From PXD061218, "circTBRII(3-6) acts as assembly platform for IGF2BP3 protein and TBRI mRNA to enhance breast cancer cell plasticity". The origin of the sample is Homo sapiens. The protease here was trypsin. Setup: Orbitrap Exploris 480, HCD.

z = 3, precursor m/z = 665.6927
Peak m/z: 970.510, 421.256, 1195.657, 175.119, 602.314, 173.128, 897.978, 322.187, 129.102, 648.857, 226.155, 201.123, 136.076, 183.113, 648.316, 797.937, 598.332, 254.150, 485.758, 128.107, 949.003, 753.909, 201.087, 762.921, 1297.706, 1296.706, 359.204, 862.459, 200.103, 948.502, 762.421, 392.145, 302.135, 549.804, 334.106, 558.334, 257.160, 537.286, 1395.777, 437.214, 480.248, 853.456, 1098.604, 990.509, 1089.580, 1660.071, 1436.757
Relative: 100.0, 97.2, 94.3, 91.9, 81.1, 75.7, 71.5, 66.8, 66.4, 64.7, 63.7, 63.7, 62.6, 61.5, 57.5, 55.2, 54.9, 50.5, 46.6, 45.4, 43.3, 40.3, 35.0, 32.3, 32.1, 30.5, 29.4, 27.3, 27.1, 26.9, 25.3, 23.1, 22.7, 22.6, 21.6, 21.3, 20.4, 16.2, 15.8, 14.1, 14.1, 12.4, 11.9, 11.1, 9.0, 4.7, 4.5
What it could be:
#1 VTAEAQVTPKPWEAKPSR 99%
Monoisotopic mass: 1994.0585 Da; Mass error: -1.1 ppm; Explained intensity: 69%; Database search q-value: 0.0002; Protein match: RecQ-mediated genome instability protein 1 (RMI1, Q9H9A7); Precursor neutral mass: 1994.056 Da
Annotation:
175.119: y1
359.204: y3
558.334: y5
970.510: y8
485.758: y8²⁺
1098.604: y9
549.804: y9²⁺
1195.657: y10
598.332: y10²⁺
1296.706: y11
648.857: y11²⁺
1395.777: y12
762.421: y13²⁺
797.937: y14²⁺
862.459: y15²⁺
897.978: y16²⁺
948.502: y17²⁺
201.123: b2
753.909: y13-NH3²⁺
853.456: y15-H2O²⁺
183.113: b2-H2O
254.150: b3-H2O
173.128: a2
200.103: internal AQ
201.087: internal AE
226.155: internal PK
302.135: internal TAE
762.921: y13²⁺+i
949.003: y17²⁺+i
1297.706: y11+i